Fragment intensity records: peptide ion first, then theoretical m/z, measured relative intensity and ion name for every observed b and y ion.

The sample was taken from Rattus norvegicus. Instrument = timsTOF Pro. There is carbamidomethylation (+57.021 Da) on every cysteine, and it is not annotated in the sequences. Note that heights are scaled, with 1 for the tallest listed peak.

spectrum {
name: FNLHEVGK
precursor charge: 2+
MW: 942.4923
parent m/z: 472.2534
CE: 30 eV
# m/z (Th);RA;annotation
797.39;0.13;b7+
796.43;0.21;y7+
740.37;0.03;b6+
682.39;0.61;y6+
641.30;0.43;b5+
569.30;1.00;y5+
512.26;0.10;b4+
432.25;0.13;y4+
375.20;0.10;b3+
303.20;0.45;y3+
262.12;0.21;b2+
204.13;0.29;y2+
}

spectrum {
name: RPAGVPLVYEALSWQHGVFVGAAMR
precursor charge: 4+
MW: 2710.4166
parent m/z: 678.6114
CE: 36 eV
# m/z (Th);RA;annotation
1445.71;0.11;y13+
1266.72;0.12;b12+
1172.60;0.18;y11+
1153.64;0.13;b11+
1082.60;0.13;b10+
1054.56;0.21;b19++
1044.54;0.22;y10+
1011.01;0.21;y18++
981.02;0.16;b18++
961.47;0.51;y17++
953.56;0.25;b9+
907.48;0.28;y9+
879.94;0.47;y16++
850.46;0.20;y8+
815.42;0.30;y15++
790.49;1.00;b8+
779.90;0.33;y14++
751.39;0.16;y7+
723.36;0.41;y13++
691.42;0.98;b7+
679.84;0.32;y12++
677.38;0.24;b13++
604.32;0.15;y6+
586.80;0.17;y11++
578.34;0.16;b6+
577.32;0.20;b11++
541.80;0.24;b10++
522.77;0.16;y10++
505.26;0.39;y5+
481.29;0.66;b5+
477.28;0.22;b9++
448.23;0.16;y4+
395.75;0.28;b8++
382.22;0.10;b4+
377.20;0.18;y3+
289.67;0.20;b6++
}

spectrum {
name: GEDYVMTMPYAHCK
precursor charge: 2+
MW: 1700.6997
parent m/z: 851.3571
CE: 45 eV
# m/z (Th);RA;annotation
1237.55;0.31;y10+
1138.48;0.22;y9+
1007.44;0.31;y8+
906.40;0.39;y7+
796.32;0.31;b7+
775.36;1.00;y6+
695.27;0.21;b6+
678.30;0.09;y5+
564.23;0.29;b5+
515.24;0.23;y4+
465.16;0.27;b4+
444.20;0.22;y3+
307.14;0.45;y2+
302.10;0.40;b3+
}

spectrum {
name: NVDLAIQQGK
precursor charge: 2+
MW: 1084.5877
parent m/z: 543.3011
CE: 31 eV
# m/z (Th);RA;annotation
882.47;0.31;b8+
872.48;0.50;y8+
757.46;0.38;y7+
644.37;1.00;y6+
573.34;0.38;y5+
513.27;0.51;b5+
460.25;0.31;y4+
442.23;0.62;b4+
329.15;0.50;b3+
214.12;0.68;b2+
}

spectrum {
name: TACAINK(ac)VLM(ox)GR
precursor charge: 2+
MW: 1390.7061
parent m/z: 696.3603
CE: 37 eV
# m/z (Th);RA;annotation
1219.63;0.23;y10+
1217.60;0.27;b11+
1059.60;0.27;y9+
988.56;0.25;y8+
900.46;0.27;b8+
875.48;0.65;y7+
801.39;0.14;b7+
761.43;0.34;y6+
631.29;0.42;b6+
591.33;0.46;y5+
517.24;0.15;b5+
492.26;0.17;y4+
404.16;1.00;b4+
379.18;0.18;y3+
333.12;0.72;b3+
232.14;0.07;y2+
}

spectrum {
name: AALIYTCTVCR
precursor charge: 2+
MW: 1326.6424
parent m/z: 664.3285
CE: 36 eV
# m/z (Th);RA;annotation
1185.58;0.16;y9+
1072.49;0.32;y8+
959.41;1.00;y7+
796.34;0.69;y6+
695.30;0.47;y5+
633.36;0.60;b6+
535.27;0.32;y4+
532.31;0.42;b5+
434.22;0.33;y3+
369.25;0.11;b4+
256.17;0.28;b3+
}